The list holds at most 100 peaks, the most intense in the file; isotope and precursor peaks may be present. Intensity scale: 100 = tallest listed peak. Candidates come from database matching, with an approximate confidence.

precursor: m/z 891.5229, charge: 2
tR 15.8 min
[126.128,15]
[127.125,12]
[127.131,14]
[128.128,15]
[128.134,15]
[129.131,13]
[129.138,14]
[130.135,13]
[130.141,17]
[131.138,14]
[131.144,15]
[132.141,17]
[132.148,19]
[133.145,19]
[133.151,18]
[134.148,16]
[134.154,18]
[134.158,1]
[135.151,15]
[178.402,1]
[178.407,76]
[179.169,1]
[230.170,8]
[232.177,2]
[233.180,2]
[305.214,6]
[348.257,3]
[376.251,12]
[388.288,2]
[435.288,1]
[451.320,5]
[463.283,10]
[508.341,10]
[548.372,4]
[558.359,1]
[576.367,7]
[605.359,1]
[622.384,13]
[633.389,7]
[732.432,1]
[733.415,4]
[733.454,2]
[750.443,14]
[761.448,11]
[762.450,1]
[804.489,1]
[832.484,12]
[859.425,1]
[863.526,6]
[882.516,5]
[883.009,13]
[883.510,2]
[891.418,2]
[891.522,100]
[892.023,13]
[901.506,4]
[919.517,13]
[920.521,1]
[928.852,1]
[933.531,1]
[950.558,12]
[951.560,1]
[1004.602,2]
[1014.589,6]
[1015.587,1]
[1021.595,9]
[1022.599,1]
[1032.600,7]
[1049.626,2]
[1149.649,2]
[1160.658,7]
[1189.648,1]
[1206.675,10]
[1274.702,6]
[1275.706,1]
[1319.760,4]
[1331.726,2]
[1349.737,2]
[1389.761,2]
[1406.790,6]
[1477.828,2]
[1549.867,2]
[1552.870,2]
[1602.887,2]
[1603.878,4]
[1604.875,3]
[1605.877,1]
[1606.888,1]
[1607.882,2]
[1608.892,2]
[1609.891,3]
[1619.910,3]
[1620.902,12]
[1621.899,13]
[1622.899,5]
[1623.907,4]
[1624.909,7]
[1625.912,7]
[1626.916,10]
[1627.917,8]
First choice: (+304.21)-ASLGQASIQNGK(+304.21)
Est. probability: 99%
Mods: a TMTpro tag on the N-terminus and a TMTpro tag on K12
Molecular formula: C64[13C]14H134N18[15N]4O24
Error: +1.1 ppm
Bonds covered: 11 of 11
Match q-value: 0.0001
Organism: Homo sapiens
Observed mass: 1781.031 Da
Assignments:
126.128 reporter ion
127.125 reporter ion
127.131 reporter ion
128.128 reporter ion
128.134 reporter ion
129.131 reporter ion
129.138 reporter ion
130.135 reporter ion
130.141 reporter ion
131.138 reporter ion
131.144 reporter ion
132.141 reporter ion
132.148 reporter ion
133.145 reporter ion
133.151 reporter ion
134.148 reporter ion
134.154 reporter ion
134.158 reporter ion
135.151 reporter ion
305.214 tag ion
348.257 a1
376.251 b1
435.288 a2
451.320 y1
463.283 b2
508.341 y2
548.372 a3
558.359 b3-H2O
576.367 b3
605.359 y3-NH3
622.384 y3
633.389 b4
732.432 y4-H2O
733.415 y4-NH3
733.454 a5
750.443 y4
761.448 b5
762.450 b5 iso1
804.489 a6
832.484 b6
863.526 y5
882.516 prec-H2O^2
883.009 prec-NH3^2
883.510 prec-NH3^2 iso1
891.522 prec^2
892.023 prec^2 iso1
901.506 b7-H2O
919.517 b7
920.521 b7 iso1
933.531 y6-NH3
950.558 y6
951.560 y6 iso1
1004.602 a8
1014.589 b8-H2O
1015.587 b8-H2O iso1
1021.595 y7
1022.599 y7 iso1
1032.600 b8
1149.649 y8
1160.658 b9
1189.648 y9-NH3
1206.675 y9
1274.702 b10
1275.706 b10 iso1
1319.760 y10
1331.726 b11
1389.761 y11-NH3
1406.790 y11

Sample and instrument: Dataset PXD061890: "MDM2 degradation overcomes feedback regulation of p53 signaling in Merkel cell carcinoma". The analysed material came from Homo sapiens. Digestion: trypsin. Spectra were recorded on Orbitrap Fusion Lumos using HCD fragmentation.